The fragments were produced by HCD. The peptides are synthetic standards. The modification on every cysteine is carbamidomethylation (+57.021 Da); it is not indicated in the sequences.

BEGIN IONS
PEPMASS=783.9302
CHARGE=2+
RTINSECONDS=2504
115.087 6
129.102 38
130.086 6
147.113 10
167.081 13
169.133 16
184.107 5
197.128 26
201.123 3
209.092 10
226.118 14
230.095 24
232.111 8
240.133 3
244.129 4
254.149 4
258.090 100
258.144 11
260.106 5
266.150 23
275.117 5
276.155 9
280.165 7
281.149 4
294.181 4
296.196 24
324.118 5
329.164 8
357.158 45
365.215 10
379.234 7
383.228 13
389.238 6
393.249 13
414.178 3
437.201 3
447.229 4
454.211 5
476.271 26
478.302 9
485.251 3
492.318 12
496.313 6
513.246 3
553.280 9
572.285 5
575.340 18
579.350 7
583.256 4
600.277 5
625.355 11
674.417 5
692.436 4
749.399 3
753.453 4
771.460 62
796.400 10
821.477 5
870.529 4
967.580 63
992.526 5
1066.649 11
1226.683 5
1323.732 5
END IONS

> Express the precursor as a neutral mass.
1565.846 Da, calculated as (m/z − 1.00728) × 2.

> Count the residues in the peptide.
14 residues.

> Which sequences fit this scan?
DKPCVPVPVVSLEK
Posterior probability: 0.99

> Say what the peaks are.
y1 = 147.113; y2 = 276.155; y3 = 389.238; y4 = 476.271; y5 = 575.340; y7 = 771.460; y8 = 870.529; y9 = 967.580; y10 = 1066.649; y11 = 1226.683; y12 = 1323.732; b2 = 244.129; b5 = 600.277; b7 = 796.400; b8++ = 447.229; b9 = 992.526; y1-H2O = 129.102; y1-NH3 = 130.086; y2-H2O = 258.144; y7-H2O = 753.453; b2-H2O = 226.118; b5-NH3 = 583.256; a5 = 572.285; PVP internal = 294.181; VPV internal = 296.196; PCV internal = 357.158; PVVS internal = 383.228; VPVP internal = 393.249; PCVP internal = 454.211; KPCV internal = 485.251; PVPVV internal = 492.318; PVVSL internal = 496.313; PCVPV internal = 553.280; PVPVVS internal = 579.350; PVVSLE internal = 625.355

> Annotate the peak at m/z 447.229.
Ion b8++ is the peak at m/z 447.229: the first 8 residues (DKPCVPVP), charge 2+.

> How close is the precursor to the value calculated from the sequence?
The expected m/z is 783.9316, making the error -1.8 ppm.